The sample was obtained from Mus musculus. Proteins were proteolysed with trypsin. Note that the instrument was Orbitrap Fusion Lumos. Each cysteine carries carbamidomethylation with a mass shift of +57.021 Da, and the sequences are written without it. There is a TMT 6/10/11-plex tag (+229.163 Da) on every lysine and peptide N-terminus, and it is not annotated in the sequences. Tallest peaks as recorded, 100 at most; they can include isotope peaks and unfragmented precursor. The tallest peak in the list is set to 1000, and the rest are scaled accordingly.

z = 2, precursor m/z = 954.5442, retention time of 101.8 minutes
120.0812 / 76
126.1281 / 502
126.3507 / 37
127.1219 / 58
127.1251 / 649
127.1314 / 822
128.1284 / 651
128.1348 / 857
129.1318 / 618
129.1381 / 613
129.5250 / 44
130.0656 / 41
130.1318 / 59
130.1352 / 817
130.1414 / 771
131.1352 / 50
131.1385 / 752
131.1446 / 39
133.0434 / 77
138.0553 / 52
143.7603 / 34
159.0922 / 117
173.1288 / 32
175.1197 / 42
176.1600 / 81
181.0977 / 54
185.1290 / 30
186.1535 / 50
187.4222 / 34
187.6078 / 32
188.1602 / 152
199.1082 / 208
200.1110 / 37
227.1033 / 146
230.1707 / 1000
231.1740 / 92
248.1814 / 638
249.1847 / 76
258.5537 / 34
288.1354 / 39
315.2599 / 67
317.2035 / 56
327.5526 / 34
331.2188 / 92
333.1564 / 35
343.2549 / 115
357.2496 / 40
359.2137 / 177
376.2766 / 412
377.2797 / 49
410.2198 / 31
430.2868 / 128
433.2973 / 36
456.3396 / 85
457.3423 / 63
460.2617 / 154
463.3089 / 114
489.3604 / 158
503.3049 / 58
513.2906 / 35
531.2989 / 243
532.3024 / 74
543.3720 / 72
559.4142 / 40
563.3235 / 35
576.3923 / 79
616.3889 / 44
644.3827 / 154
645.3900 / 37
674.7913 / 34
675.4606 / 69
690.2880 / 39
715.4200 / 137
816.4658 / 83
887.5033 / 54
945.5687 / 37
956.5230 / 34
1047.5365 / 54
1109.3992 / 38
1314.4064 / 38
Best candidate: ETALATACWSVLK
Posterior probability: 99%
Molecular formula: C80[13C]8H144N18[15N]2O24S
Monoisotopic mass: 1907.0592 Da
Share of listed intensity explained: 77%
Protein: Mitoguardin 2 (Miga2, Q8BK03)
Protein positions: 467-479
Organism: Mus musculus
Stretches of unproven order: S10-V11
Peaks accounted for: 376.2766 y1+, 489.3604 y2+, 675.4606 y4+, 359.2137 b1+, 460.2617 b2+, 531.2989 b3+, 644.3827 b4+, 715.4200 b5+, 816.4658 b6+, 887.5033 b7+, 1047.5365 b8+, 513.2906 b3-H2O+, 331.2188 a1+, 503.3049 a3+, 616.3889 a4+, 133.0434 imm(C(cam)), 159.0922 imm(W), 230.1707 whole tag, 126.1281 reporter, 127.1219 reporter, 127.1251 reporter, 127.1314 reporter, 128.1284 reporter, 128.1348 reporter, 129.1318 reporter, 129.1381 reporter, 130.1318 reporter, 130.1352 reporter, 130.1414 reporter, 131.1352 reporter, 131.1385 reporter, 131.1446 reporter, 231.1740 whole tag iso1, 377.2797 y1+ iso1, 532.3024 b3+ iso1, 645.3900 b4+ iso1